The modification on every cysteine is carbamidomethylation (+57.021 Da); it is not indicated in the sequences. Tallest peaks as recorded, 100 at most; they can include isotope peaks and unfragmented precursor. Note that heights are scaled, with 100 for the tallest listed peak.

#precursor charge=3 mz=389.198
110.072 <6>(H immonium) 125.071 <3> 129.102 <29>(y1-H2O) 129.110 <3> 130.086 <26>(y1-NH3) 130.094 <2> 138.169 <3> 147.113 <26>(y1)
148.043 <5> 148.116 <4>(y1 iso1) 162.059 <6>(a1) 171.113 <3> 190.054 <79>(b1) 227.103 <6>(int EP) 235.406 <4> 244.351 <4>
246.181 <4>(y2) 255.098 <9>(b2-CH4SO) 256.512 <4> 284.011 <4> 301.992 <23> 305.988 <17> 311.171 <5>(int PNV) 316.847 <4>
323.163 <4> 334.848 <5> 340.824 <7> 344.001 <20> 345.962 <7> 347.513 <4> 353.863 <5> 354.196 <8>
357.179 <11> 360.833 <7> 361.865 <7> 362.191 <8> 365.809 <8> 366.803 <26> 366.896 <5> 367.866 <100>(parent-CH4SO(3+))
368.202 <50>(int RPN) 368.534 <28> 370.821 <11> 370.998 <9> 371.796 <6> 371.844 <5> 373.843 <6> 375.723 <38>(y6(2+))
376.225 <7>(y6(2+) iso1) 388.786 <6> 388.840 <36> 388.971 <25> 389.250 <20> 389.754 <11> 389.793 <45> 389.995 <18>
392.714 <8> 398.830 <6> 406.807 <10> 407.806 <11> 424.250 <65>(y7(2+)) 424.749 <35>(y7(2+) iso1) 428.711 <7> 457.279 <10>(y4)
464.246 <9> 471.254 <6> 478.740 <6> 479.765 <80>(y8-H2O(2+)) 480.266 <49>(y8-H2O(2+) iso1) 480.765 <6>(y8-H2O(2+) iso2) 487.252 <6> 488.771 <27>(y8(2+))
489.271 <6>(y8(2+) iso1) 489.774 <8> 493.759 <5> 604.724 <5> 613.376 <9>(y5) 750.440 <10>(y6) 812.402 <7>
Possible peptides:
* (ac)-M(ox)EPHRPNVK (0.99)
Formula: C49H80N16O15S
Explained intensity: 57%
Bonds covered: 7 of 8
Source protein: Indoleamine 2,3-dioxygenase 2 (IDO2, Q6ZQW0)
Species: Homo sapiens
Observed mass: 1164.572 Da

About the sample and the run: The sample was obtained from Homo sapiens. The proteins had been digested by trypsin. Fragmented using HCD.